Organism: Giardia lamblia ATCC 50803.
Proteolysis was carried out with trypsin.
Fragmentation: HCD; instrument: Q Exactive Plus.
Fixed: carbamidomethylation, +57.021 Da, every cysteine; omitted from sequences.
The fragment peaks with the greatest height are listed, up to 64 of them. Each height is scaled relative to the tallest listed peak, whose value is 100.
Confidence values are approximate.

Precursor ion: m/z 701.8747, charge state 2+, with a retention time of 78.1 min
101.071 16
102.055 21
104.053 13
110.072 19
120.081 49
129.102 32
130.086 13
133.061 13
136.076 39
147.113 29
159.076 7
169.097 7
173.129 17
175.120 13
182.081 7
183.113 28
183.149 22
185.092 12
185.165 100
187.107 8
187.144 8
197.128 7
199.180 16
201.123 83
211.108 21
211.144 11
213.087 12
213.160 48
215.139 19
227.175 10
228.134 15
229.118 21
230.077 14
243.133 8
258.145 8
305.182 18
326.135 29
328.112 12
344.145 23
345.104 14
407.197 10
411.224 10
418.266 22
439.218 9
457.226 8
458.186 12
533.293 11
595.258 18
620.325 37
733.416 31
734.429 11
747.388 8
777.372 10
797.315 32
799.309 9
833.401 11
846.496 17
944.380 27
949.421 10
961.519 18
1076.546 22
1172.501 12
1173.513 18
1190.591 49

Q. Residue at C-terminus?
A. The residue is lysine (K).

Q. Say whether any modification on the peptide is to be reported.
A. None to report.

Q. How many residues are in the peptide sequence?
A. 13 amino acid residues.

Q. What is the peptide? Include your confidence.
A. VLNDDLLSDIGTK - 99%

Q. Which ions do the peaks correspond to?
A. y1 at 147.113, y3 at 305.182, y4 at 418.266, y5 at 533.293, y6 at 620.325, y7 at 733.416, y8 at 846.496, y9 at 961.519, y10 at 1076.546, y11 at 1190.591, b2 at 213.160, y1-H2O at 129.102, y1-NH3 at 130.086, a2 at 185.165, internal DDL at 344.145, internal NDD at 345.104, internal DDLL at 457.226, internal LNDD at 458.186

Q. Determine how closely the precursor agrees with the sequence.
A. The expected m/z is 701.8748, making the error -0.2 ppm.

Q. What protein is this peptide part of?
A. Giardin subunit alpha-6 (Q4VPP5, Giardia intestinalis), residues 122 to 134 (shared; other genes: 2).